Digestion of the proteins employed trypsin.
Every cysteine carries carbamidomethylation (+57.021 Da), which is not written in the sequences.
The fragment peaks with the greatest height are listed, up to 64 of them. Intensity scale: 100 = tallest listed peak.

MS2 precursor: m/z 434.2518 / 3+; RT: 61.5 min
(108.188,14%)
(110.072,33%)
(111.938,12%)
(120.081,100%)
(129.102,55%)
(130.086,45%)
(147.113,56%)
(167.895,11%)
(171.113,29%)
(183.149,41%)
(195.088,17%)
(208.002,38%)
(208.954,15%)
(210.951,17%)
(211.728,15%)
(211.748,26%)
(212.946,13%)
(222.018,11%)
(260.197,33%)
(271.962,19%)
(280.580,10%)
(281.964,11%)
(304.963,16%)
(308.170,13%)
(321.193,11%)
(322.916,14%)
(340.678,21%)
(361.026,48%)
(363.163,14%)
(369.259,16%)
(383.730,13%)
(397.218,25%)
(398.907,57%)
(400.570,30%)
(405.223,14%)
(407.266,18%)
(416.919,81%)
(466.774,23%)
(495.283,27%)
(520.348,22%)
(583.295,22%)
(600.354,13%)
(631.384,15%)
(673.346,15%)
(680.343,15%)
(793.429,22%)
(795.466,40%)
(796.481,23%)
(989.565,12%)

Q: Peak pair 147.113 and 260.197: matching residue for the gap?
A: The match is leucine or isoleucine (L/I): gap 113.084, residue mass 113.084.

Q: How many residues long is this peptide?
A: It has 11 residues.

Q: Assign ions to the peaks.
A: Imm-H at 110.072 | Imm-F at 120.081 | y1-H2O at 129.102 | y1-NH3 at 130.086 | y1 at 147.113 | a2 at 171.113 | y2 at 260.197 | int LGH at 308.170 | y10+++ at 400.570 | int PLGH at 405.223 | y3 at 407.266 | y7++ at 466.774 | y8++ at 495.283 | y4 at 520.348 | y10++ at 600.354 | y5-NH3 at 631.384 | y6 at 795.466 | y8 at 989.565

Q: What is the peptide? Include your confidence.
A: TPLGHFQLFLK, probability 0.99